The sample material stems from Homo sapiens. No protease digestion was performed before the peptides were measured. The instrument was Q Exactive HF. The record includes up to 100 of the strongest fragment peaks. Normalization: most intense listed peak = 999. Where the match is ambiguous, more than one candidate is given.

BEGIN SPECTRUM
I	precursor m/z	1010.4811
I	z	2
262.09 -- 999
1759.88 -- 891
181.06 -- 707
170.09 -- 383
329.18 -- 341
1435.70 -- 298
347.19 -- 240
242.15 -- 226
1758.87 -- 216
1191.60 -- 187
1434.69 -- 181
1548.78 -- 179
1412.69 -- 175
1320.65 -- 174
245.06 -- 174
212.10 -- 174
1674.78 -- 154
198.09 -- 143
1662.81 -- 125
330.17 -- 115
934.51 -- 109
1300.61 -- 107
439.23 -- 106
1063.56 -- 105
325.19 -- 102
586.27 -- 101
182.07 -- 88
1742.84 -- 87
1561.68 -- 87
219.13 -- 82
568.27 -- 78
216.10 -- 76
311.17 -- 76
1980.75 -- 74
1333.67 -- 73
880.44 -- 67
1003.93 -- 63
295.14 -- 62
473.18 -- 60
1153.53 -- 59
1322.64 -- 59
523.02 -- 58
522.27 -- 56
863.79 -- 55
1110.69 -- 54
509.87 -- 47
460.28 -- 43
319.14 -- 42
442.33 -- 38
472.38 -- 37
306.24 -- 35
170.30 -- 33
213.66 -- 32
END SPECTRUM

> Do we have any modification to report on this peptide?
Yes. To report: oxidation on M2.

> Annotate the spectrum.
[(198.09, "b_2-CH4SO"), (219.13, "y_2"), (245.06, "b_2-NH3"), (262.09, "b_2"), (295.14, "b_3-CH4SO"), (319.14, "int(NGF)"), (325.19, "int(PNL)"), (329.18, "y_3-H2O"), (330.17, "y_3-NH3"), (347.19, "y_3"), (439.23, "int(PNLN)"), (460.28, "y_4"), (473.18, "b_4"), (522.27, "b_5-CH4SO"), (568.27, "int(PNLNE)"), (586.27, "b_5"), (934.51, "y_8"), (1191.60, "y_10"), (1320.65, "y_11"), (1434.69, "y_12"), (1435.70, "y_12+i"), (1758.87, "y_15")]

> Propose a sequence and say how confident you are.
NM(+15.99)PNLNEEQRNGFIQSL
Chance of being right: 99%
Other possibilities: none